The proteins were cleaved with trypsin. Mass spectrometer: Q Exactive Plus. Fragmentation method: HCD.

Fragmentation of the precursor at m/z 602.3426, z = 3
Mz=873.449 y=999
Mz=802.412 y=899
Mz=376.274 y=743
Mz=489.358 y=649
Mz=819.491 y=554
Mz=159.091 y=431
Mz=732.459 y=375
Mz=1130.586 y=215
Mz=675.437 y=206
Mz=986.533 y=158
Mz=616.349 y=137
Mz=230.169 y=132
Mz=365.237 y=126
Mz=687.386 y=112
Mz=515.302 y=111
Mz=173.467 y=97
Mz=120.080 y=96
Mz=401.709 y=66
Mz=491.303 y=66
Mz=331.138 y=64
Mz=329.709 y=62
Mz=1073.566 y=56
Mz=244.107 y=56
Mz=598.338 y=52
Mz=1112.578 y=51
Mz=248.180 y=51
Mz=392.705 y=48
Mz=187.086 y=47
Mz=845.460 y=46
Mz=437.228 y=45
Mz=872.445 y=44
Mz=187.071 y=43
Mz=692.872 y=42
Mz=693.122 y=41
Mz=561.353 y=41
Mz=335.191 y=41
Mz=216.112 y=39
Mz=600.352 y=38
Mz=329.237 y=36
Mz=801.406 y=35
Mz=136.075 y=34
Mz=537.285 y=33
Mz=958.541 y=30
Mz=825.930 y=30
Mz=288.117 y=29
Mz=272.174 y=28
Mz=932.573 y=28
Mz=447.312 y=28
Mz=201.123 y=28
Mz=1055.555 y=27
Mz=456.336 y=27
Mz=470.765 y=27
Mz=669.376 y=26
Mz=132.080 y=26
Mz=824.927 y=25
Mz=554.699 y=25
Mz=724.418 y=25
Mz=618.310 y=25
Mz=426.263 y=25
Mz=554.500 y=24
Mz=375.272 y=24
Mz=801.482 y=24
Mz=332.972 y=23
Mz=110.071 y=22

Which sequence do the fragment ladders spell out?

Precursor: m/z 602.3426; charge: 3+; neutral mass: 1804.006 Da.

y series, C-terminal end first, starting from the mass of water plus a proton (19.018):
y1 376.274: +357.256 = K(+229.16)
y2 489.358: +113.084 = L/I
y3 675.437: +186.079 = W
y4 732.459: +57.022 = G
y5 819.491: +87.032 = S
y6 932.573: +113.082 = L/I
Last y ion to whole peptide (MH+): 872.44 = a gap of unknown composition

b ladder as read from the N-terminus, with a proton (1.007) as the base:
b1 329.237: +328.230 = V with the terminal +229.16
b ion 515.302: +186.065 = a gap that may be W, or A + D, or E + G (this step gives no order)
b ion 616.349: +101.047 = T
b ion 687.386: +71.037 = A
b ion 802.412: +115.026 = D
b ion 873.449: +71.037 = A
b ion 986.533: +113.084 = L/I
b ion 1073.566: +87.033 = S
b ion 1130.586: +57.020 = G
Step from the final b ion to the whole peptide (MH+ - H2O): 656.42 = a gap of unknown composition

These steps get as far as (+229.16)-V[186.065]TADALSGWLK(+229.16), leaving the gaps open. Mass does not tell L from I, so L stands for either.

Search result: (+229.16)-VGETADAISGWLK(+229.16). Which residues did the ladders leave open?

186.065 Da is GE, whose residues add up to 186.064.
Whole peptide: calculated 1804.014 Da, measured 1804.006.

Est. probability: 99%
Assigned peaks:
- 376.274: y1
- 489.358: y2
- 675.437: y3
- 732.459: y4
- 819.491: y5
- 932.573: y6
- 329.237: b1
- 515.302: b3
- 616.349: b4
- 687.386: b5
- 802.412: b6
- 873.449: b7
- 986.533: b8
- 1073.566: b9
- 1130.586: b10
- 329.709: y3-NH3++
- 801.482: y5-H2O
- 598.338: b4-H2O
- 669.376: b5-H2O
- 1055.555: b9-H2O
- 1112.578: b10-H2O
- 845.460: a7
- 958.541: a8
- 187.071: GE internal
- 201.123: IS internal
- 216.112: GW-CO internal
- 244.107: GW internal
- 288.117: GET internal
- 331.138: SGW internal
- 159.091: imm. W
- 230.169: whole tag